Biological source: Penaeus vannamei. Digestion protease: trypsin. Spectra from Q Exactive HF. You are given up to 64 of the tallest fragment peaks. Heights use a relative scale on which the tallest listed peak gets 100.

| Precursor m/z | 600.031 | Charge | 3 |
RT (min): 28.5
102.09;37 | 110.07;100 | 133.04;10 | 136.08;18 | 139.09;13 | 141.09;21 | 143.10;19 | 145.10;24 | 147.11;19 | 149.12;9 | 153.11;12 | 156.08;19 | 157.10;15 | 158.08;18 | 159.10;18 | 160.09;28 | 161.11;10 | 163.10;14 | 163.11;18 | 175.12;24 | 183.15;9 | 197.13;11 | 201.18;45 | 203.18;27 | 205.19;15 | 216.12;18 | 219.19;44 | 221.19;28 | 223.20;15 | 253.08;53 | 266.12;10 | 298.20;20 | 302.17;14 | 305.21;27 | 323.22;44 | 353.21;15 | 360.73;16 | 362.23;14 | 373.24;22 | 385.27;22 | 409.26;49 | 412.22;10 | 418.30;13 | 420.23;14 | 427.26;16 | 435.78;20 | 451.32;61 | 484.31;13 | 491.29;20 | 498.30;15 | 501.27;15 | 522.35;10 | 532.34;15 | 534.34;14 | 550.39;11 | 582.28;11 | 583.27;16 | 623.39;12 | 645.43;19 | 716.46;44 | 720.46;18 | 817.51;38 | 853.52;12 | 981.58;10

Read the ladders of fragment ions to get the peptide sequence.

Precursor m/z = 600.031, charge = 3+, neutral mass = 1797.071 Da.

y series (read from the C-terminus; start 19.018, water plus a proton):
y1 451.32: +432.30 = K(+304.21)
y2 522.35: +71.03 = A
y4 720.46: +198.11 = a gap that may be P + T (this step gives no order)
y5 817.51: +97.05 = P
MH+ minus the last y ion: 980.57 = an unresolved gap

b ladder, read from the N-terminal end, beginning with a proton (1.007):
b1 418.30: +417.29 = L/I with the terminal +304.21
b2 532.34: +114.04 = N
b3 645.43: +113.09 = L/I
b4 716.46: +71.03 = A
b5 853.52: +137.06 = H
b6 981.58: +128.06 = Q

Partial sequence: [+304.2054]-LNLAHQP[gap 198.11]AK[+304.2054]. Read L as L or I.

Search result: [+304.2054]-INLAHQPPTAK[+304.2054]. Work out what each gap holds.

198.11 = PT (calculated 198.100)
Its calculated mass is 1797.072 Da, and the precursor gives 1797.071.

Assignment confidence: 99%
Matched peaks:
- 110.07: imm H
- 451.32: y1
- 409.26: y5^2
- 716.46: b4
- 817.51: y5
- 491.29: b6^2
- 645.43: b3
- 720.46: y4
- 360.73: y4^2
- 427.26: b5^2
- 532.34: b2
- 418.30: b1
- 853.52: b5
- 981.58: b6
- 522.35: y2